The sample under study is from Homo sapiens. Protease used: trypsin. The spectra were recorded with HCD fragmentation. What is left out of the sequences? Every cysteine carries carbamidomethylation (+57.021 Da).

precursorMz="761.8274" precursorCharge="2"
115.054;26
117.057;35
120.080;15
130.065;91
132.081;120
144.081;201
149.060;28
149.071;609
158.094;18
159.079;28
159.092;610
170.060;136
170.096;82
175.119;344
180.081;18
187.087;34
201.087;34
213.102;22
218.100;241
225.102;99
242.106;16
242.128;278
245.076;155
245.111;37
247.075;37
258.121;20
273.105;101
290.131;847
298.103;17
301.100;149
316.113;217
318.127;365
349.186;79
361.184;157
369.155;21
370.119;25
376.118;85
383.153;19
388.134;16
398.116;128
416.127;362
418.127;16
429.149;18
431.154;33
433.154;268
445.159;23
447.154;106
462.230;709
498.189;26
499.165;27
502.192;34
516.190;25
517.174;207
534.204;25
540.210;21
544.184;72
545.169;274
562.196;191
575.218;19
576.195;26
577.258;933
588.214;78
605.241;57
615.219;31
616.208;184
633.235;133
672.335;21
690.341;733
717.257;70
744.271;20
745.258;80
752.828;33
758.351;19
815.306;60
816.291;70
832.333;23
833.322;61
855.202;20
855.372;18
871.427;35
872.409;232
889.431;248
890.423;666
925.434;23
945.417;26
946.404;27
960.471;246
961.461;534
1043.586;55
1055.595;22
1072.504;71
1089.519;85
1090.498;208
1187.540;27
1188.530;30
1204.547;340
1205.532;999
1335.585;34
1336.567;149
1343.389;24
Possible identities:
#1 WMDEAQ[+0.9840]ALDTADR, probability 99%
Mods: deamidation on Q6; Chemical formula: C63H95N17O25S; Theoretical neutral mass: 1521.6406 Da; Explained intensity: 64%; Cleavages seen: 10 of 12; Protein: N-alpha-acetyltransferase 15, NatA auxiliary subunit (NAA15, Q9BXJ9); Residues: 430-442; Neutral mass: 1521.640 Da; Order not fixed by the main ion series: Q6-A7, A11-D12
Peaks accounted for: y1-NH3+ 158.094; imm. W 159.092; y1+ 175.119; int(EA) 201.087; int(DE) 245.076; int(MD) 247.075; a2+ 290.131; int(DEA-H2O) 298.103; int(DEA) 316.113; b2+ 318.127; y3+ 361.184; int(MDE) 376.118; b3+ 433.154; int(DEAQ[+0.9840]) 445.159; int(MDEA) 447.154; y4+ 462.230; a4+ 534.204; b4-H2O+ 544.184; b4+ 562.196; y5+ 577.258; a5+ 605.241; b5-H2O+ 615.219; b5+ 633.235; y6-H2O+ 672.335; y6+ 690.341; b6-H2O+ 744.271; b6-NH3+ 745.258; precursor-H2O++ 752.828; b7-H2O+ 815.306; b7-NH3+ 816.291; b7+ 833.322; y8-H2O+ 872.409; y8+ 890.423; b8+ 946.404; y9+ 961.461; y10-H2O+ 1072.504; y10+ 1090.498; y11+ 1205.532; y12+ 1336.567